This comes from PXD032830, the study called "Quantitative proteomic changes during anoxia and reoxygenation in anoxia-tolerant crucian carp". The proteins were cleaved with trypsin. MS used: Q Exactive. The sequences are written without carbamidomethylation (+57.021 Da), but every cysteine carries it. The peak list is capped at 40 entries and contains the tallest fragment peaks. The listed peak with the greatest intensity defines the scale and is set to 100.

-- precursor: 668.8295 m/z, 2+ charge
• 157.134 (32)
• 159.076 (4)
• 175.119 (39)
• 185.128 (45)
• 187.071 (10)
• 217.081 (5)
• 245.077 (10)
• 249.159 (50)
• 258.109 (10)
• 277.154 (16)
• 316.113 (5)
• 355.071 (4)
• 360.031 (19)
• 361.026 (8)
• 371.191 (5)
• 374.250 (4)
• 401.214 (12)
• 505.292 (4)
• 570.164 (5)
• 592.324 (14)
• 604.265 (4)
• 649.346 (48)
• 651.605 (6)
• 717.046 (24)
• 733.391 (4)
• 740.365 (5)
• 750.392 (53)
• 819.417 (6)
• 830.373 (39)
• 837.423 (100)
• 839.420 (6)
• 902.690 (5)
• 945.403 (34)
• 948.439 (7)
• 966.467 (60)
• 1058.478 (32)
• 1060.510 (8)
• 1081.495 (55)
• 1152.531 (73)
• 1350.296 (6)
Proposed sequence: LAADESTGSMAKR (99%)
Mods: none
Mass error: -0.6 ppm
Bonds covered: 10 of 12
Order taken from the database: L1-A2, A11-K12
Fragment annotation: 175.119 -> y1, 374.250 -> y3, 505.292 -> y4, 592.324 -> y5, 649.346 -> y6, 750.392 -> y7, 837.423 -> y8, 966.467 -> y9, 1081.495 -> y10, 1152.531 -> y11, 185.128 -> b2, 371.191 -> b4, 819.417 -> y8-18, 945.403 -> b10-18, 157.134 -> a2, 159.076 -> int(TG), 187.071 -> int(AD), 217.081 -> int(ES), 245.077 -> int(DE), 258.109 -> int(AAD), 316.113 -> int(ADE)